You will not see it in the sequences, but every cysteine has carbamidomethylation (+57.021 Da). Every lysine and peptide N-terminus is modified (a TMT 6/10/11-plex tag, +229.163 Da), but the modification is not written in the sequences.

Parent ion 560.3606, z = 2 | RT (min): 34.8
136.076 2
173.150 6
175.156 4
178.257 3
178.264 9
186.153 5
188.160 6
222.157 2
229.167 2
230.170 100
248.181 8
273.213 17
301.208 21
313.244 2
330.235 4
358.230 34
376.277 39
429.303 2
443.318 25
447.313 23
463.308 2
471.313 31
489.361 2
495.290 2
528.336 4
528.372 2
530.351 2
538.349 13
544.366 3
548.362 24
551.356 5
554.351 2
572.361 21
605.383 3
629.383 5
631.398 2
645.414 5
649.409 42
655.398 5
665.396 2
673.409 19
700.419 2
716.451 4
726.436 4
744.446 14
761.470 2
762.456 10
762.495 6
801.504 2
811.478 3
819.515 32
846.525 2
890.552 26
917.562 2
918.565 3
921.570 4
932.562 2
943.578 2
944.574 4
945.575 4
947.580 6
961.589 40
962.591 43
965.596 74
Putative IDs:
- AGITTAK (high, 99%)
Modifications: only the fixed ones
Calculated monoisotopic mass: 1118.7065 Da
Mass error: +0.1 ppm
Share of listed intensity explained: 61%
Bond coverage: 6 of 6
Measured neutral mass: 1118.707 Da
Residues whose order the peaks leave open: none
Annotation: cleaved tag at 230.170; a(1)+ at 273.213; b(1)+ at 301.208; a(2)+ at 330.235; b(2)+ at 358.230; y(1)+ at 376.277; y(2)-H2O+ at 429.303; a(3)+ at 443.318; y(2)+ at 447.313; b(3)+ at 471.313; y(3)-H2O+ at 530.351; a(4)+ at 544.366; y(3)+ at 548.362; precursor-H2O++ at 551.356; b(4)-H2O+ at 554.351; b(4)+ at 572.361; y(4)-H2O+ at 631.398; a(5)+ at 645.414; y(4)+ at 649.409; b(5)-H2O+ at 655.398; b(5)+ at 673.409; a(6)+ at 716.451; b(6)-H2O+ at 726.436; b(6)+ at 744.446; y(5)+ at 762.495; y(6)-H2O+ at 801.504; y(6)+ at 819.515

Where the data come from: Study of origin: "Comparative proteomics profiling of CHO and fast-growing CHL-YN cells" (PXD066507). Organism: Cricetulus griseus. Recorded for this sample: tmt channels: CHO-K1-IgG cells, CHL-YN-IgG cells, lung tissue (triplicates); fraction: 12. Proteins were subjected to digestion with trypsin. How were the spectra acquired? On Orbitrap Fusion Lumos, using HCD.